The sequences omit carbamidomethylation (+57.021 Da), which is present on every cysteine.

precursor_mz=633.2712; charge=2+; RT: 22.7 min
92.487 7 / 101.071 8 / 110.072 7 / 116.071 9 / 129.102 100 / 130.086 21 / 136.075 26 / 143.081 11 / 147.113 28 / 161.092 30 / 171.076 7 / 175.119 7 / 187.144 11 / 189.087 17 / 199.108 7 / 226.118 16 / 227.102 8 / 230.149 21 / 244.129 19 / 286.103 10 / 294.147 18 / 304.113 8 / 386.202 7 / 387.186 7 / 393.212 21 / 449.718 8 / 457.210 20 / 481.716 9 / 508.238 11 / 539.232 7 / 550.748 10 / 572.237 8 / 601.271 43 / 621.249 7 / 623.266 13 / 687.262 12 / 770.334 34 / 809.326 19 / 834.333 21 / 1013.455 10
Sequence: TSDKFDDYM[+15.9949]K (confidence 0.99)
Mods: oxidation on M9 | Error: -0.3 ppm | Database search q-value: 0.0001 | Residues the ladder does not order: T1-S2
Identified fragments: 129.102 -> y1-H2O | 130.086 -> y1-NH3 | 136.075 -> imm. Y | 147.113 -> y1 | 161.092 -> a2 | 171.076 -> b2-H2O | 189.087 -> b2 | 230.149 -> y2-CH4SO | 286.103 -> b3-H2O | 294.147 -> y2 | 304.113 -> b3 | 393.212 -> y3-CH4SO | 449.718 -> y7-CH4SO++ | 457.210 -> y3 | 481.716 -> y7++ | 508.238 -> y4-CH4SO | 539.232 -> y8++ | 572.237 -> y4 | 601.271 -> prec-CH4SO++ | 623.266 -> y5-CH4SO | 687.262 -> y5 | 770.334 -> y6-CH4SO | 809.326 -> b7 | 834.333 -> y6 | 1013.455 -> y8-CH4SO

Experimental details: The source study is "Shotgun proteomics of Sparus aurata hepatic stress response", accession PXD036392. The specimen is from Sparus aurata. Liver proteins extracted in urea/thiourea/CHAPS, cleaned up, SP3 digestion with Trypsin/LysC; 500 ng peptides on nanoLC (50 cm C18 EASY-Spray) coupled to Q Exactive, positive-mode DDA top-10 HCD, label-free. Experimental condition: material: liver; trial: overcrowding; time: 54 days. The sample was digested using trypsin. Spectra were acquired on Q Exactive.